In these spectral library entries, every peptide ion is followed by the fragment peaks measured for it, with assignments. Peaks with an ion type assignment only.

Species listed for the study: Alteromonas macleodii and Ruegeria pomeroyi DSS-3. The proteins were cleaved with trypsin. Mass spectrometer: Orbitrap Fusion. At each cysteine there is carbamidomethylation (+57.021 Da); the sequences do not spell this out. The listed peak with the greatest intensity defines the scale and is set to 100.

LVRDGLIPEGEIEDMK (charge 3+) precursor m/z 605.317
185.165 : 7 [a2]
187.071 : 4 [int EG]
199.108 : 27 [int PE-CO]
227.102 : 24 [int PE]
278.153 : 36 [y2]
284.124 : 8 [int PEG]
300.155 : 4 [int GEI]
316.112 : 4 [int EGE]
358.161 : 7 [int IED]
369.259 : 4 [b3]
393.179 : 10 [y3]
413.166 : 15 [int PEGE]
522.222 : 11 [y4]
524.235 : 33 [y9++]
526.253 : 5 [int PEGEI]
541.309 : 14 [b5]
626.398 : 41 [a6]
635.305 : 11 [y5]
654.393 : 100 [b6]
655.290 : 4 [int PEGEIE]
739.482 : 68 [a7]
767.477 : 67 [b7]
821.370 : 37 [y7]
932.403 : 6 [y8-H2O]
950.412 : 22 [y8]
1047.465 : 38 [y9]
ID confidence: 0.99

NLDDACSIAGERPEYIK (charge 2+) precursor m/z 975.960
200.139 : 100 [a2]
211.108 : 13 [b2-NH3]
228.134 : 65 [b2]
260.197 : 19 [y2]
343.163 : 12 [b3]
423.259 : 14 [y3]
458.189 : 23 [b4]
529.223 : 24 [b5]
649.350 : 23 [y5]
711.855 : 14 [y12++]
747.371 : 27 [y13++]
804.896 : 20 [y14++]
805.447 : 22 [y6]
862.396 : 25 [y15++]
967.448 : 28 [prec-NH3++]
991.521 : 71 [y8]
1062.557 : 97 [y9]
1175.641 : 29 [y10]
1262.675 : 52 [y11]
1302.566 : 14 [b12]
1422.705 : 61 [y12]
1493.741 : 31 [y13]
1528.670 : 17 [b14]
1608.761 : 24 [y14]
1723.794 : 38 [y15]
ID confidence: 0.99

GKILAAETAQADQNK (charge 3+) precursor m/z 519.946
186.124 : 43 [b2]
200.103 : 19 [int AQ]
244.093 : 20 [int DQ]
261.156 : 43 [y2]
281.197 : 22 [b3-H2O]
299.207 : 20 [b3]
315.130 : 19 [int QAD]
343.166 : 28 [y6-H2O++]
372.187 : 45 [y3-NH3]
389.214 : 24 [y3]
412.293 : 21 [b4]
483.329 : 23 [b5]
504.243 : 58 [y4]
554.367 : 33 [b6]
575.279 : 100 [y5]
683.408 : 24 [b7]
686.310 : 67 [y6-NH3]
703.336 : 45 [y6]
766.445 : 23 [b8-H2O]
774.373 : 24 [y7]
ID confidence: 0.99

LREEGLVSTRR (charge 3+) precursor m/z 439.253
158.092 : 14 [y1-NH3]
175.119 : 79 [y1]
253.166 : 16 [b2-NH3]
394.740 : 16 [y7++]
433.581 : 24 [prec-NH3+++]
459.264 : 17 [y8++]
502.274 : 49 [y4-NH3]
519.301 : 16 [y4]
523.783 : 31 [y9++]
571.319 : 100 [b10++]
585.299 : 49 [b5]
593.320 : 12 [y10-NH3++]
601.341 : 12 [y5-NH3]
698.382 : 48 [b6]
ID confidence: 0.99

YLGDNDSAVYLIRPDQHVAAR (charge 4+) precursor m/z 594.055
171.113 : 13 [int LG]
173.056 : 11 [int GD]
175.119 : 33 [y1]
230.077 : 15 [int DN]
249.159 : 100 [a2]
277.154 : 21 [b2]
317.192 : 10 [y3]
581.826 : 21 [y10++]
638.367 : 35 [y11++]
719.898 : 88 [y12++]
769.433 : 48 [y13++]
804.956 : 35 [y14++]
805.455 : 38 [y14++ 13C]
848.467 : 41 [y15++]
893.455 : 16 [y8]
905.985 : 19 [y16++]
906.479 : 26 [y16++ 13C]
ID confidence: 0.99